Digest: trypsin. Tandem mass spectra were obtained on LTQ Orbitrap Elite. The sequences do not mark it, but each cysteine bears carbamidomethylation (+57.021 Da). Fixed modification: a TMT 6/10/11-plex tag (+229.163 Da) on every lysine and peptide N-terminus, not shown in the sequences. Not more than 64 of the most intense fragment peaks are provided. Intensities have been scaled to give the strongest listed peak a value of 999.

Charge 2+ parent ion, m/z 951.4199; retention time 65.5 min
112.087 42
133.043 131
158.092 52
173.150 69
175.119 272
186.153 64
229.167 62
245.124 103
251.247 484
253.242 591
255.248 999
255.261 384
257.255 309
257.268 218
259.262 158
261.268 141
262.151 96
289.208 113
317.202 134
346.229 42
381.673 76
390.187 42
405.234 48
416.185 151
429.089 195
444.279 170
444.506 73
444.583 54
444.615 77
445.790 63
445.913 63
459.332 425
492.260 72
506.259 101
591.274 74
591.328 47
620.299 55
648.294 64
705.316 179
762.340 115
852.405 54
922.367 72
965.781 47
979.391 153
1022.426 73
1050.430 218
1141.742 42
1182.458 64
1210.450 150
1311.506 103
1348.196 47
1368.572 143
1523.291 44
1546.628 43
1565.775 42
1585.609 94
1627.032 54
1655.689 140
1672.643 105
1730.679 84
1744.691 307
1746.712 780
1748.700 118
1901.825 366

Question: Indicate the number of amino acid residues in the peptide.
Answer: It contains 17 residues.

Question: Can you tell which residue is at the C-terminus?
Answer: Arginine (R)

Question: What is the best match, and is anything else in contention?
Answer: SGCGGGGCGACTVMVSR
Confidence: 99%

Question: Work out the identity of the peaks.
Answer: prec (1901.825) | y1 (175.119) | b10 (1050.430) | b6 (705.316) | b9 (979.391) | b11 (1210.450) | y14 (1368.572) | b1 (317.202) | imm(C(cam)) (133.043) | b7 (762.340) | a1 (289.208) | b12 (1311.506) | y2-NH3 (245.124) | a3 (506.259) | y2 (262.151) | b4 (591.274) | b8 (922.367) | y4 (492.260) | b5 (648.294) | a11 (1182.458) | a5 (620.299) | y7 (852.405) | y1-NH3 (158.092) | y5 (591.328) | a2 (346.229) | imm(R-NH3) (112.087)

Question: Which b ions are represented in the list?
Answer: b1, b4, b5, b6, b7, b8, b9, b10, b11 and b12.

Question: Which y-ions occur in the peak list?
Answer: y1, y2, y4, y5, y7 and y14.